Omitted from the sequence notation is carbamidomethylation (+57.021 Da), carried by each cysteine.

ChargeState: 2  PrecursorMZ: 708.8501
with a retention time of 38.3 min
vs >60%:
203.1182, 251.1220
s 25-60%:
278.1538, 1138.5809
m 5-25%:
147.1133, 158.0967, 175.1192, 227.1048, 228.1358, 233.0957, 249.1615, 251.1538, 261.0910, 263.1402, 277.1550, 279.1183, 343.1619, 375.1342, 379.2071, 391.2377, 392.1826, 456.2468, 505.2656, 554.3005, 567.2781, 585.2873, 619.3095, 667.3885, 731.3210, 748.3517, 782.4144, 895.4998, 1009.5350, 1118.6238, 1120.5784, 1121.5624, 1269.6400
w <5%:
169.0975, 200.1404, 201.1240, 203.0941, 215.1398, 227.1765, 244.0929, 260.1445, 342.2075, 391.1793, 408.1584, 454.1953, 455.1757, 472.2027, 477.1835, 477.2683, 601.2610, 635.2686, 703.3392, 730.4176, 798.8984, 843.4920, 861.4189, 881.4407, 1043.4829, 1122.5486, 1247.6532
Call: FMENLDLYIMK
ID confidence: 99%
Modified residues: none | Chemical formula: C65H101N13O18S2 | Cleavages seen: 10 of 10
Assigned peaks: 147.1133: y1 +K | 278.1538: y2 +M | 391.2377: y3 +I | 554.3005: y4 +Y | 667.3885: y5 +L | 782.4144: y6 +D | 895.4998: y7 +L | 1009.5350: y8 +N | 505.2656: y8²⁺ | 1138.5809: y9 +E | 1269.6400: y10 +M | 279.1183: b2 +FM | 408.1584: b3 +E | 260.1445: y2-H2O | 1120.5784: y9-H2O | 1121.5624: y9-NH3 | 251.1220: a2 | 200.1404: internal NL-CO | 228.1358: internal NL | 233.0957: internal ME-CO | 244.0929: internal EN | 249.1615: internal LY-CO | 261.0910: internal ME | 277.1550: internal LY | 343.1619: internal NLD | 375.1342: internal MEN | 392.1826: internal DLY | 456.2468: internal NLDL | 472.2027: internal ENLD

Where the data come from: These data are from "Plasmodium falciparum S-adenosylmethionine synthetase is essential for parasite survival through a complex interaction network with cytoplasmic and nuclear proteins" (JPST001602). The protease here was trypsin. Fragmentation: HCD.